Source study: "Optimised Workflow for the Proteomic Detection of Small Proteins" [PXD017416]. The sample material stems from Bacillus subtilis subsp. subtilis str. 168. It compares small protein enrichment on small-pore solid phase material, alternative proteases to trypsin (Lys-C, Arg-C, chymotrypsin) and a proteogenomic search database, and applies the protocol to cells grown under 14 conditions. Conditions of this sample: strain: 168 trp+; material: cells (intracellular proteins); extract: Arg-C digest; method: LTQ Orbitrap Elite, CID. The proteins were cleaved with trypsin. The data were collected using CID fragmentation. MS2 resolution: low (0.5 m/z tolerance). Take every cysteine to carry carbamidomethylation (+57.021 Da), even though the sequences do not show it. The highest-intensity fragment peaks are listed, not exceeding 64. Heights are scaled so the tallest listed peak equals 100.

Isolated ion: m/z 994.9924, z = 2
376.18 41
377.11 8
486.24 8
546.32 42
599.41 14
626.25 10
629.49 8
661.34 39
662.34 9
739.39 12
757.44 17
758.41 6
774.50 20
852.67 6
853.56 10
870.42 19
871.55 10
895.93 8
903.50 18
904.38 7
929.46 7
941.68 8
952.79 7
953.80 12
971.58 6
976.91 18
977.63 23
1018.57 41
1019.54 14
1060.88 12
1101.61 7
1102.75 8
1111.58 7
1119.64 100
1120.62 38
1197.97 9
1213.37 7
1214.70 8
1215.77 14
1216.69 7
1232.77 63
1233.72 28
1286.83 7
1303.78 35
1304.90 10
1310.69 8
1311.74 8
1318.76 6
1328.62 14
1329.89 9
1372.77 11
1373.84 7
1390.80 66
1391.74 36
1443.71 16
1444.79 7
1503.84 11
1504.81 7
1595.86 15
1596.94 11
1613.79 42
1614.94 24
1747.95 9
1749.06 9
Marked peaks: 376.18 -> y3; 546.32 -> y5; 661.34 -> y6; 774.50 -> y7; 903.50 -> y8; 1018.57 -> y9; 1119.64 -> y10; 1232.77 -> y11; 1303.78 -> y12; 1390.80 -> y13; 1503.84 -> y14; 1747.95 -> y16; 486.24 -> b4; 599.41 -> b5; 757.44 -> b7; 870.42 -> b8; 971.58 -> b9; 1215.77 -> b11; 1328.62 -> b12; 1443.71 -> b13; 1613.79 -> b15; 1101.61 -> y10-18; 1214.70 -> y11-18; 1286.83 -> y12-17; 1372.77 -> y13-18; 929.46 -> y17-18^2; 739.39 -> b7-18; 852.67 -> b8-18; 853.56 -> b8-17; 1310.69 -> b12-18; 1595.86 -> b15-18; 377.11 -> y3 isotope; 662.34 -> y6 isotope; 758.41 -> b7 isotope; 871.55 -> b8 isotope; 904.38 -> y8 isotope; 1019.54 -> y9 isotope; 1120.62 -> y10 isotope; 1216.69 -> b11 isotope; 1233.72 -> y11 isotope; 1304.90 -> y12 isotope; 1373.84 -> y13-18 isotope; 1391.74 -> y13 isotope; 1444.79 -> b13 isotope; 1504.81 -> y14 isotope; 1596.94 -> b15-18 isotope; 1614.94 -> b15 isotope; 1749.06 -> y16 isotope
Proposed peptide: IQDEISALTDEIDGISNR [very high]
Calculated monoisotopic mass: 1987.9698 Da; Precursor error: +0.2 ppm; Explained intensity: 86%; Cleavages seen: 12 of 17; From protein: Flagellin (hag, P02968); Protein's organism: Bacillus subtilis; Measured neutral mass: 1987.970 Da; Cleavage: one end was not made by the enzyme; Order not fixed by the main ion series: I1-Q2, D3-E4, G14-I15, S16-R18